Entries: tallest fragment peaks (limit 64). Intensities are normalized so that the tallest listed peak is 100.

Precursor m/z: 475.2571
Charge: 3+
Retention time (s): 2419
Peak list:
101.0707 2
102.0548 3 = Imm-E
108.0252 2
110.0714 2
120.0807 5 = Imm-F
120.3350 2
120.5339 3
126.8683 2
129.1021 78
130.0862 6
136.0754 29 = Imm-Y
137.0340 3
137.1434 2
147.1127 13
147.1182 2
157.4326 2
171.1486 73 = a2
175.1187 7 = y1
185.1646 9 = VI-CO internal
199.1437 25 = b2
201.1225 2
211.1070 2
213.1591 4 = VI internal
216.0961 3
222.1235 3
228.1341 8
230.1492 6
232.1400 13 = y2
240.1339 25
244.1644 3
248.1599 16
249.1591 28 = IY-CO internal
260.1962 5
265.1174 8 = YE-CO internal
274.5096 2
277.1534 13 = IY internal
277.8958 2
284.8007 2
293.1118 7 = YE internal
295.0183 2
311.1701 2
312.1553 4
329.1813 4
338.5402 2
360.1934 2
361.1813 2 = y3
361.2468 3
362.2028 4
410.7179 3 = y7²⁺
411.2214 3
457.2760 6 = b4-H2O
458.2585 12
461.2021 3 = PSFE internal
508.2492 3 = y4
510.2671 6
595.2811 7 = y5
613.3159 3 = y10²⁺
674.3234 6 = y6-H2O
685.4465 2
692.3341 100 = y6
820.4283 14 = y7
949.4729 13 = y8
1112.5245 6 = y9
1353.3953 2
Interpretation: VVIYEKPSFEGR
Certainty: 0.99
Modifications: none
Monoisotopic mass: 1422.7507 Da
Protein match: Crystallin beta-gamma domain containing 1 (Crybg1, A0A0G2JG52)
Organism: Mus musculus
Residues whose order the peaks leave open: none

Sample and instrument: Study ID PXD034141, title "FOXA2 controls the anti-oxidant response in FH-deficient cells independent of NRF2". In terms of species, the sample is from Mus musculus. Proteins were proteolysed with trypsin. Data were collected with HCD fragmentation on Q Exactive HF.